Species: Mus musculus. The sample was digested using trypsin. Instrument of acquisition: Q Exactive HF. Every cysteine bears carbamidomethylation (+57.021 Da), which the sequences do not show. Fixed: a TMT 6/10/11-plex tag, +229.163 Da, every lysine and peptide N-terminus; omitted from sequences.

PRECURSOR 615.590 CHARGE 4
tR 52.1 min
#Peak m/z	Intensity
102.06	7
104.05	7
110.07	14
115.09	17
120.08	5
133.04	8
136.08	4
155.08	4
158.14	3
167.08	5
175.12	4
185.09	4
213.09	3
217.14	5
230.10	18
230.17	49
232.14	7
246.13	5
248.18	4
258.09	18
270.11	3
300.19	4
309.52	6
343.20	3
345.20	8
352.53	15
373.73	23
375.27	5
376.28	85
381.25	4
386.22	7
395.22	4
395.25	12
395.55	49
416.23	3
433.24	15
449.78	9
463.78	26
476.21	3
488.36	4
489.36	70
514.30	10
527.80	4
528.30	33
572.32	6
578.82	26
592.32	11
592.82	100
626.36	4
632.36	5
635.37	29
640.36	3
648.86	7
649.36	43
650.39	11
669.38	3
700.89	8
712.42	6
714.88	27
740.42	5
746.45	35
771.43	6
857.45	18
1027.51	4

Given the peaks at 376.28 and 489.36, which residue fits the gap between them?
Observed difference: 113.08. Matching residue: leucine or isoleucine (L/I). Residue mass: 113.08.

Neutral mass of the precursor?
2458.331 Da, the result of (m/z minus 1.00728) times 4.

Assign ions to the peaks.
* 102.06 = imm E
* 104.05 = imm M
* 110.07 = imm H
* 133.04 = imm C(cam)
* 185.09 = internal DP-CO
* 213.09 = internal DP
* 230.10 = internal PC-CO
* 230.17 = intact tag
* 258.09 = internal PC
* 270.11 = internal GDP
* 309.52 = b4+++
* 345.20 = b1
* 352.53 = b5+++
* 373.73 = y4++
* 376.28 = y1
* 395.25 = b3++
* 395.55 = b6+++
* 433.24 = b7+++
* 463.78 = b4++
* 489.36 = y2
* 528.30 = b5++
* 592.82 = b6++
* 632.36 = y3-NH3
* 640.36 = b7-H2O++
* 649.36 = b7++
* 714.88 = b8++
* 746.45 = y4
* 771.43 = b9++
* 857.45 = b11++

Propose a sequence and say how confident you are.
DSKHEELMLGDPCLK (99%)

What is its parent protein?
Bifunctional glutamate/proline--tRNA ligase (Eprs1, Q8CGC7), residues 648 to 662.

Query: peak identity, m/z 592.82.
The ion b6++ accounts for m/z 592.82: the first 6 residues (DSKHEE), charge 2+.

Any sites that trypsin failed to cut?
1 (after K3).